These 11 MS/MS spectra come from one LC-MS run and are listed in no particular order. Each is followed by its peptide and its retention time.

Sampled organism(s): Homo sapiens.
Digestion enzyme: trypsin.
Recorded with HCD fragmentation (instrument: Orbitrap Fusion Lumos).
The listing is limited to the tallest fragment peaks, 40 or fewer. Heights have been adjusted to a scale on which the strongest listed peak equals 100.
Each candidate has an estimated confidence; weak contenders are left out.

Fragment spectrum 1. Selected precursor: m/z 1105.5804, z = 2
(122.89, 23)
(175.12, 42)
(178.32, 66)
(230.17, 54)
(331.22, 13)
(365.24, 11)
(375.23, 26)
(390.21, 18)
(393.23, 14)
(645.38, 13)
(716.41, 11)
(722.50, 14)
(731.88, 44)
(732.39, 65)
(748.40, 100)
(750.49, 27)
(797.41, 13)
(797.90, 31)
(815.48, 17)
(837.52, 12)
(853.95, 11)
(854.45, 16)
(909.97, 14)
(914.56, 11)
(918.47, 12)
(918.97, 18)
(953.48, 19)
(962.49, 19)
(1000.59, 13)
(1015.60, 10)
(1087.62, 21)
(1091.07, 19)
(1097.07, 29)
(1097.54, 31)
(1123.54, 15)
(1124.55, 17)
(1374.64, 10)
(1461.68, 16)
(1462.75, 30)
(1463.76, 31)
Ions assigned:
  175.12 y1
  375.23 y3
  748.40 y6
  1123.54 y9
  393.23 b1
  750.49 b2
  837.52 b3
  1000.59 b4
  1087.62 b5
  1462.75 b8
  731.88 b8++
  797.41 b9++
  853.95 b10++
  918.47 b11++
  365.24 a1
  722.50 a2
  1097.07 prec-NH3++
  230.17 tag ion
  732.39 b8++ M+1
  854.45 b10++ M+1
  918.97 b11++ M+1
  1124.55 y9 M+1
  1463.76 b8 M+1
Peptide call: [+229.1629]-YK[+229.1629]SYSPYDMLESIR - confident, 99%
Likely interfering peptide: [+229.1629]-TVTNAVVTVPAYFNDSQR, 2+, precursor 1106.08. Ions: y3 390.21, b4 645.38, b5 716.41, b6 815.48, b7 914.56, b8 1015.60
Retention time: 69.7 min

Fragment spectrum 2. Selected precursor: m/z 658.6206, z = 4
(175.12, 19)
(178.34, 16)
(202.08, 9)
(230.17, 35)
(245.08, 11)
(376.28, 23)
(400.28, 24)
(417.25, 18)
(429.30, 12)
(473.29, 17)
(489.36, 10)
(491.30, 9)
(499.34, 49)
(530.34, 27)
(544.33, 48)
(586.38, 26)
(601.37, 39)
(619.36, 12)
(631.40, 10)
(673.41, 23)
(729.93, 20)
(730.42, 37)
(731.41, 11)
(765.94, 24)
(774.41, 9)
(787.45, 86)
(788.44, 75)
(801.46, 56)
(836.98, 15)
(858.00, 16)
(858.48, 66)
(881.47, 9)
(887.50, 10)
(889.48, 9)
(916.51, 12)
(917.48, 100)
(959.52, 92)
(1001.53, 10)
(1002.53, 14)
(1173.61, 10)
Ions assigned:
  175.12 y1
  417.25 y3
  601.37 y5
  730.42 y6
  858.48 y8
  959.52 y9
  1173.61 y11
  765.94 y12++
  858.00 y14++
  400.28 b2
  499.34 b3
  586.38 b4
  673.41 b5
  788.44 b6
  917.48 b7
  729.93 b10++
  787.45 b11++
  836.98 b12++
  887.50 b13++
  889.48 a7
  245.08 int DE
  429.30 int AK[+229.1629]
  473.29 int K[+229.1629]D
  544.33 int AK[+229.1629]D
  230.17 tag ion
Peptide call: [+229.1629]-GLVSSDELAK[+229.1629]DVTGAEALLER - confident, 99%
Retention time: 87.8 min

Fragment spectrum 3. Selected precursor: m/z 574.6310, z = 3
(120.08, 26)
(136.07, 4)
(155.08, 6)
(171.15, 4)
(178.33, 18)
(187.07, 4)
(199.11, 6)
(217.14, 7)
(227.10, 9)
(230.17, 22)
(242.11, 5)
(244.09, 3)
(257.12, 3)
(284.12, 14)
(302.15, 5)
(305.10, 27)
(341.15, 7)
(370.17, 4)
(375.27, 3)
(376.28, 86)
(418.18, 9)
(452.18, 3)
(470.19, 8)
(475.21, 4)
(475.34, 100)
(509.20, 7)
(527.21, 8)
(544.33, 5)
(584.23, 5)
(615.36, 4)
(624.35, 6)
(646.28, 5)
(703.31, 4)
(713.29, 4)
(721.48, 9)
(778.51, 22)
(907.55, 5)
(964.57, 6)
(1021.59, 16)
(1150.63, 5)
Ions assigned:
  376.28 y1
  475.34 y2
  721.48 y4
  778.51 y5
  907.55 y6
  964.57 y7
  1021.59 y8
  1150.63 y9
  624.35 y10++
  305.10 b2
  418.18 b3
  475.21 b4
  155.08 int GP
  187.07 int EG
  199.11 int PE-CO
  227.10 int PE
  244.09 int EGG
  284.12 int GPE
  302.15 int MLG
  341.15 int GPEG
  470.19 int PEGGE
  527.21 int PEGGEG
  120.08 F immonium
  230.17 tag ion
Peptide call: [+42.0106]-MMLGPEGGEGFVVK[+229.1629] - confident, 99%
Retention time: 94.9 min

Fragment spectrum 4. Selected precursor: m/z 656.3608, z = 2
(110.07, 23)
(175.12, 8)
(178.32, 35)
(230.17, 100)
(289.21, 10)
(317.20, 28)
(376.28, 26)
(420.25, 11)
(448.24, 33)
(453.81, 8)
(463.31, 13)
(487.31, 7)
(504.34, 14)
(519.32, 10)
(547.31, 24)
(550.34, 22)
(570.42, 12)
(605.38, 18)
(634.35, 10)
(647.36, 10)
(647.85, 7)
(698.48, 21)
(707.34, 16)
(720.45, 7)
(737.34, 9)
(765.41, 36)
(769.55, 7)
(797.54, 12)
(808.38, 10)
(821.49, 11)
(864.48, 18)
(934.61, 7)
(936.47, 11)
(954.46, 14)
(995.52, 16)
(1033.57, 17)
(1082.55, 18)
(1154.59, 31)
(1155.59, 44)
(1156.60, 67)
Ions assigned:
  376.28 y1
  504.34 y2
  605.38 y3
  765.41 y4
  864.48 y5
  995.52 y6
  317.20 b1
  448.24 b2
  547.31 b3
  707.34 b4
  808.38 b5
  487.31 y2-NH3
  289.21 a1
  420.25 a2
  519.32 a3
  647.36 prec-H2O++
  647.85 prec-NH3++
  230.17 tag ion
Peptide call: [+229.1629]-SMVC[+57.0215]TQK[+229.1629] - confident, 99%
Retention time: 31.0 min

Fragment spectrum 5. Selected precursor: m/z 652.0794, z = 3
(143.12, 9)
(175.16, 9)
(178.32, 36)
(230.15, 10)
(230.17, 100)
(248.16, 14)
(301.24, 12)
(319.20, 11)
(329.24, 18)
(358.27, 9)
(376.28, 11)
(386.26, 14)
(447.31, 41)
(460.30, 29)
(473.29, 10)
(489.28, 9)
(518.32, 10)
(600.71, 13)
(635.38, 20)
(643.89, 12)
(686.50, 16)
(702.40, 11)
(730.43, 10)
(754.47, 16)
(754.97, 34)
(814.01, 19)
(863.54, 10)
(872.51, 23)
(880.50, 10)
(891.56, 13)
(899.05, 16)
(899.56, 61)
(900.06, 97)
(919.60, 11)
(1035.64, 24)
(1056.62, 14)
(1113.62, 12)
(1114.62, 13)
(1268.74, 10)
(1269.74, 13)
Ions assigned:
  376.28 y1
  447.31 y2
  919.60 y4
  460.30 y4++
  1268.74 y7
  329.24 b1
  686.50 b2
  1035.64 b5
  518.32 b5++
  754.47 b7++
  358.27 y1-H2O
  301.24 a1
  230.17 tag ion
  1269.74 y7 M+1
Peptide call: [+229.1629]-VK[+229.1629]PHDK[+229.1629]DAK[+229.1629] - confident, 99%
Retention time: 25.0 min

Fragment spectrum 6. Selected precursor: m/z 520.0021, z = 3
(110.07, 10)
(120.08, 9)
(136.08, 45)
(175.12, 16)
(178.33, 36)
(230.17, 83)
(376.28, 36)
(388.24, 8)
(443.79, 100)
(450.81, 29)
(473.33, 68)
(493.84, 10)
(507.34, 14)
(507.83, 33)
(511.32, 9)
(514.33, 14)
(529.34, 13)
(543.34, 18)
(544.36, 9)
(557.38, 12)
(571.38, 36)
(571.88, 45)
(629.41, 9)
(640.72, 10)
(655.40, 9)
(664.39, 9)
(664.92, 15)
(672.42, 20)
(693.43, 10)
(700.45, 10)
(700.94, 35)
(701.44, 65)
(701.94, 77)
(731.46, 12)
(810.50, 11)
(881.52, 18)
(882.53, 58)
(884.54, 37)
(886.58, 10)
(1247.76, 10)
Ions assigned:
  376.28 y1
  473.33 y2
  544.36 y3
  672.42 y4
  629.41 y7++
  886.58 b4
  443.79 b4++
  507.83 b5++
  543.34 b6++
  655.40 y4-NH3
  882.53 y6-H2O
  514.33 prec-NH3+++
  230.17 tag ion
Peptide call: [+229.1629]-AK[+229.1629]LDQAPK[+229.1629] - confident, 99%
Retention time: 31.9 min

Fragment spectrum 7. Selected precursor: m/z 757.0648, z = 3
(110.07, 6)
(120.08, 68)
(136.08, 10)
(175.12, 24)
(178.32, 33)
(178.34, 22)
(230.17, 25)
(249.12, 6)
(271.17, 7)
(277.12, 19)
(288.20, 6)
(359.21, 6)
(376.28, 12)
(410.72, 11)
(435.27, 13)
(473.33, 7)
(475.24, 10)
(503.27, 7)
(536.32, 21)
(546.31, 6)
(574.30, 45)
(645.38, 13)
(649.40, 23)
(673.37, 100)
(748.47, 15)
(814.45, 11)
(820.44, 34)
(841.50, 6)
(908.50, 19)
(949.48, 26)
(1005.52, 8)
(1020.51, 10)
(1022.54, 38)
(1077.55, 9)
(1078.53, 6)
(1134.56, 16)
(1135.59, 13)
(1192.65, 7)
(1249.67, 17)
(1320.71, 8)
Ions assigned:
  175.12 y1
  288.20 y2
  435.27 y3
  536.32 y4
  649.40 y5
  748.47 y6
  908.50 y7
  1022.54 y8
  1192.65 y10
  1249.67 y11
  1320.71 y12
  359.21 b1
  503.27 b3
  574.30 b4
  673.37 b5
  820.44 b6
  949.48 b7
  1020.51 b8
  1077.55 b9
  1134.56 b10
  271.17 y2-NH3
  1005.52 y8-NH3
  546.31 a4
  645.38 a5
  249.12 int TF
  277.12 int FE
  120.08 F immonium
  230.17 tag ion
Peptide call: [+229.1629]-ESGAVFEAGGLNC[+57.0215]VLTFIR - confident, 99%
Retention time: 99.2 min

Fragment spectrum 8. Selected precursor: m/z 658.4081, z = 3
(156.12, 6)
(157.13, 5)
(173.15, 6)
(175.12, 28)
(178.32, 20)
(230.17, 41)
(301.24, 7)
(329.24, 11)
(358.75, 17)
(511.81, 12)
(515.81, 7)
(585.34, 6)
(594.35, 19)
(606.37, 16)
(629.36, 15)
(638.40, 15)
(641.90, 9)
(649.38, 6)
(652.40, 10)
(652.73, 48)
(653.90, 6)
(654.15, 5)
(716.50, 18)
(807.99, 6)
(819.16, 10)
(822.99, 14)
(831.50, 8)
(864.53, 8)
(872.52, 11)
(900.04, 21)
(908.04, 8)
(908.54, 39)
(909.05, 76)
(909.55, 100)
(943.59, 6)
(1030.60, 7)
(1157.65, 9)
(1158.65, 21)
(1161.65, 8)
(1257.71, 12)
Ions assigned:
  175.12 y1
  716.50 y4
  358.75 y4++
  1030.60 y7
  515.81 y7++
  822.99 y10++
  329.24 b1
  943.59 b4
  1257.71 b7
  629.36 b7++
  807.99 b8++
  864.53 b9++
  900.04 b10++
  301.24 a1
  652.40 prec-H2O+++
  652.73 prec-NH3+++
  230.17 tag ion
Peptide call: [+229.1629]-VQK[+229.1629]EQADK[+229.1629]LAR - confident, 99%
Retention time: 30.5 min

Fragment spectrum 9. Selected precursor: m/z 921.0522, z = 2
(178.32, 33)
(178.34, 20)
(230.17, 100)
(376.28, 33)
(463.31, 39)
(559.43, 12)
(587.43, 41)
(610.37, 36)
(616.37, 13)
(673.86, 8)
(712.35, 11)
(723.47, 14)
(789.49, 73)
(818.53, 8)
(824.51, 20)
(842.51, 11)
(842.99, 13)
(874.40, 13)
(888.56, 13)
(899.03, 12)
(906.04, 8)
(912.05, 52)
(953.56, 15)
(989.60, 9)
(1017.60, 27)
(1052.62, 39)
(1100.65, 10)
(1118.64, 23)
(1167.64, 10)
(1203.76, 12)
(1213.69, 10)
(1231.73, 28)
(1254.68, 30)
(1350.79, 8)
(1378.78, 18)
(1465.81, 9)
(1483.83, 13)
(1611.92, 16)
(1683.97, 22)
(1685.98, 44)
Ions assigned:
  376.28 y1
  463.31 y2
  610.37 y3
  723.47 y4
  824.51 y5
  953.56 y6
  1052.62 y7
  1167.64 y8
  1254.68 y9
  587.43 b1
  789.49 b3
  888.56 b4
  1017.60 b5
  1118.64 b6
  1231.73 b7
  616.37 b7++
  1378.78 b8
  1465.81 b9
  1100.65 b6-H2O
  559.43 a1
  989.60 a5
  912.05 prec-H2O++
  230.17 tag ion
Peptide call: [+229.1629]-K[+229.1629]SDVETIFSK[+229.1629] - confident, 99%
Retention time: 54.0 min

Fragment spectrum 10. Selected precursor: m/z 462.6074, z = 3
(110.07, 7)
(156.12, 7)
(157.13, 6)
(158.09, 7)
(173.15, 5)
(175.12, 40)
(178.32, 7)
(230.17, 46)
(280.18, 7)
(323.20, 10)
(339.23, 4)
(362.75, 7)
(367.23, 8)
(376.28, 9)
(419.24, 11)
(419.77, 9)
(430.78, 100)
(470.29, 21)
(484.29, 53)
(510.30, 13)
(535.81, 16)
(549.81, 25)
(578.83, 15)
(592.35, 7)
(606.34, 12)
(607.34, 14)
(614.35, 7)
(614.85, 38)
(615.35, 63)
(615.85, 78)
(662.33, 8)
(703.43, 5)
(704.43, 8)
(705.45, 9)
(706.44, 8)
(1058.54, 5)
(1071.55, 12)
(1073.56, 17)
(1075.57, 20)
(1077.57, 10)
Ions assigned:
  175.12 y1
  419.24 y3
  662.33 y5
  510.30 y6++
  367.23 b1
  362.75 b2++
  419.77 b3++
  484.29 b4++
  549.81 b5++
  158.09 y1-NH3
  339.23 a1
  110.07 H immonium
  230.17 tag ion
Peptide call: [+229.1629]-HK[+229.1629]NEMLR - confident, 99%
Retention time: 21.0 min

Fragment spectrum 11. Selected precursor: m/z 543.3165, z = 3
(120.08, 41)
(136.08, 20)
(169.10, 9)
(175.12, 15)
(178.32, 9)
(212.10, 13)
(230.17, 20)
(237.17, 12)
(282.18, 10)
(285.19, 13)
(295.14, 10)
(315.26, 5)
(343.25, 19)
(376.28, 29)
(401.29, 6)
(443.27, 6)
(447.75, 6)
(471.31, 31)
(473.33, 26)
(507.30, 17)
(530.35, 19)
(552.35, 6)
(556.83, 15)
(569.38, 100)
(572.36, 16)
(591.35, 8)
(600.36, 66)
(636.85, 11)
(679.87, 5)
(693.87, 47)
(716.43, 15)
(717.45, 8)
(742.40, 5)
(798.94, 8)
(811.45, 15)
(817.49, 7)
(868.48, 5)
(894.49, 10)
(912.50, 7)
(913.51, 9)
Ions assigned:
  175.12 y1
  401.29 y3
  569.38 y5
  285.19 y5++
  817.49 y7
  343.25 b1
  471.31 b2
  600.36 b3
  811.45 b5
  912.50 b6
  552.35 y5-NH3
  894.49 b6-H2O
  315.26 a1
  572.36 a3
  169.10 int PA
  212.10 int PN
  282.18 int PAI
  120.08 F immonium
  230.17 tag ion
  913.51 b6 M+1
Peptide call: [+229.1629]-IQEPNTFPAILR - confident, 99%
Retention time: 69.4 min